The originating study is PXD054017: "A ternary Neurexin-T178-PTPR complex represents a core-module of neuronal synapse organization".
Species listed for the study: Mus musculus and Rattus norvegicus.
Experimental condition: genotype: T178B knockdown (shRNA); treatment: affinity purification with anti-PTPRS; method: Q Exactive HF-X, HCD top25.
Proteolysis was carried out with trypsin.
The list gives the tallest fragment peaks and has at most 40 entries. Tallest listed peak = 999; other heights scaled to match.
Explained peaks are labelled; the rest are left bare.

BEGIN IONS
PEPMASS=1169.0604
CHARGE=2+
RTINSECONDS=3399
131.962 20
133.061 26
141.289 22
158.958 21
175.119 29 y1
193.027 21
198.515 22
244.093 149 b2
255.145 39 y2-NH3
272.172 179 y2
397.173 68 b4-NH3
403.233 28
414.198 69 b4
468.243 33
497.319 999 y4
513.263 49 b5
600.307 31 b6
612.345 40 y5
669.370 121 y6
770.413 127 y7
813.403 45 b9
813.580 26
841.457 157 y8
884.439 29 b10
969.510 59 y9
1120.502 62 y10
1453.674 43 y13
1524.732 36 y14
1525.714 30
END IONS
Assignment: DQIGVSGGVASFVC(triox)QATGDPKPR
P(correct): 90%
PTMs: trioxidation on C14
Elemental formula: C97H157N29O36S
Theoretical neutral mass: 2336.1067 Da
Intensity explained: 90%
Bond coverage: 15 of 22
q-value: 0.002
Neutral mass: 2336.106 Da
Order not fixed by the main ion series: D1-Q2, I3-G4, G7-V9, S11-V13, P20-K21